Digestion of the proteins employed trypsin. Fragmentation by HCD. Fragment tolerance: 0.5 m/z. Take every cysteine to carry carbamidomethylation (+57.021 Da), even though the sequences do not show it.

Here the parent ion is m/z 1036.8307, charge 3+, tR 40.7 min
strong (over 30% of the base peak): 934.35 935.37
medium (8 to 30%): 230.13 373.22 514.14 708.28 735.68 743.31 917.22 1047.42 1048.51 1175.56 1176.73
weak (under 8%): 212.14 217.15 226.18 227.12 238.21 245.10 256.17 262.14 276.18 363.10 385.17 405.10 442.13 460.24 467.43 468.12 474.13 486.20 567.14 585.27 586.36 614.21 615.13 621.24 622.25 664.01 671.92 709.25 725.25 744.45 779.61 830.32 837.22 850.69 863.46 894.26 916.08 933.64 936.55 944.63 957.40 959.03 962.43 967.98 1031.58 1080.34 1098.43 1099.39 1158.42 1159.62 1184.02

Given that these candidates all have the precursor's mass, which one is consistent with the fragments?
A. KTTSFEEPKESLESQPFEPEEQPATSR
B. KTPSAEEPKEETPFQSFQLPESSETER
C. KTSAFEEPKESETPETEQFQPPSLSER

Choose B, KTPSAEEPKEETPFQSFQLPESSETER.

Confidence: very strong, 99%
Assigned peaks: 212.14 -> b2-H2O | 230.13 -> b2 | 405.10 -> y3 | 614.21 -> b6 | 621.24 -> y5 | 708.28 -> y6 | 709.25 -> y6 iso1 | 743.31 -> b7 | 744.45 -> b7 iso1 | 837.22 -> y7 | 934.35 -> y8 | 935.37 -> y8 iso1 | 1031.58 -> b18 2+ | 1047.42 -> y9 | 1048.51 -> y9 iso1 | 1175.56 -> y10 | 1176.73 -> y10 iso1